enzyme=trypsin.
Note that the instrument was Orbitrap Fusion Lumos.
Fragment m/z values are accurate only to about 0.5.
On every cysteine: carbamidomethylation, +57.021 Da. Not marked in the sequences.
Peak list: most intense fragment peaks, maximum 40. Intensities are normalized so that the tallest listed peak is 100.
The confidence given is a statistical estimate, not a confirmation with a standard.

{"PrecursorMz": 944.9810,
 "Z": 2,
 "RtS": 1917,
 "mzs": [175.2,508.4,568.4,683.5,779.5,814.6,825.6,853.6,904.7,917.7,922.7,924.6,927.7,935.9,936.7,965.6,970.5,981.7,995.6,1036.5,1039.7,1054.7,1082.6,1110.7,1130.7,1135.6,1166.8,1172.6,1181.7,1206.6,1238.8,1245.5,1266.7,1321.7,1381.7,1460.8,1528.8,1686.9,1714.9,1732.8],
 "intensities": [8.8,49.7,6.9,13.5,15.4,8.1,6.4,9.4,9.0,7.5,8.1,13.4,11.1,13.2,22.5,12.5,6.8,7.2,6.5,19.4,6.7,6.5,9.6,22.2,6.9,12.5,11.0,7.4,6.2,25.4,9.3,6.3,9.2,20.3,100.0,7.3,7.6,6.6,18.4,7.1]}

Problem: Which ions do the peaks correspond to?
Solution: 175.2: y1; 508.4: y4; 779.5: y7; 965.6: y9; 1036.5: y10; 1135.6: y11; 1206.6: y12; 1321.7: y13; 1732.8: y17; 568.4: b6; 683.5: b7; 853.6: b9; 924.6: b10; 981.7: b11; 1110.7: b12; 1266.7: b14; 1381.7: b15; 1528.8: b16; 1714.9: b18; 1460.8: y14-NH3; 825.6: a9; 1082.6: a12; 1238.8: a14; 1686.9: a18; 935.9: prec-H2O^2

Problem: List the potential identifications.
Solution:
1) GVAALRDAVAGEGVDFGER	99%